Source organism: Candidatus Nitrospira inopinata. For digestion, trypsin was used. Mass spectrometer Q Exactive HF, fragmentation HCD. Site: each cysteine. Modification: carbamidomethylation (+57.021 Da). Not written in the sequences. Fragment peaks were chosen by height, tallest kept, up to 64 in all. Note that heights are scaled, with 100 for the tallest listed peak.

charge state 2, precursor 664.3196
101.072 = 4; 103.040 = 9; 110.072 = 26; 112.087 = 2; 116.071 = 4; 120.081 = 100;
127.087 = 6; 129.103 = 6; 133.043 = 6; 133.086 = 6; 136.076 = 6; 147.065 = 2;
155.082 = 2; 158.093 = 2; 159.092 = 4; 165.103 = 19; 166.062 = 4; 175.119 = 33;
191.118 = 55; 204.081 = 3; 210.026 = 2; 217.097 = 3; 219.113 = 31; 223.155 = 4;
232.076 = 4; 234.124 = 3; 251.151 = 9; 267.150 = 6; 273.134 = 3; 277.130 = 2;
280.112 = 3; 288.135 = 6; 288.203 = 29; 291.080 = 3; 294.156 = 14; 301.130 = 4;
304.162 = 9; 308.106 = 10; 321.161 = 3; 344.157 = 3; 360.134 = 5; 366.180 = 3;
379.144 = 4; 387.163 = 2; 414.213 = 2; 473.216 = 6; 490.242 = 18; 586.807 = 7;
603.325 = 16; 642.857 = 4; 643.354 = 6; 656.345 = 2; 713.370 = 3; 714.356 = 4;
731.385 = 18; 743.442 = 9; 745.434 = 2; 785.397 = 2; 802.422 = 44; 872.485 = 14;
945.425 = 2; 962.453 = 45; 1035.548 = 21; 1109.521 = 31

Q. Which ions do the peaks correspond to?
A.
101.072	imm. Q
112.087	imm. R-NH3
120.081	imm. F
133.043	imm. C(cam)
158.093	y1-NH3
159.092	imm. W
175.119	y1
191.118	a2
204.081	int CA-CO
219.113	b2
232.076	int CA
280.112	int FC-CO
304.162	y2
308.106	int FC
360.134	int CAQ
366.180	b3
379.144	int FCA
473.216	y3-NH3
490.242	y3
603.325	y4
713.370	y5-H2O
714.356	y5-NH3
731.385	y5
785.397	y6-NH3
802.422	y6
945.425	y7-NH3
962.453	y7
1109.521	y8

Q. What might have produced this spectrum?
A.
#1 AFFCAQLWER [99%]

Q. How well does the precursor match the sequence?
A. The m/z calculates to 664.3162, so the error is +5.1 ppm.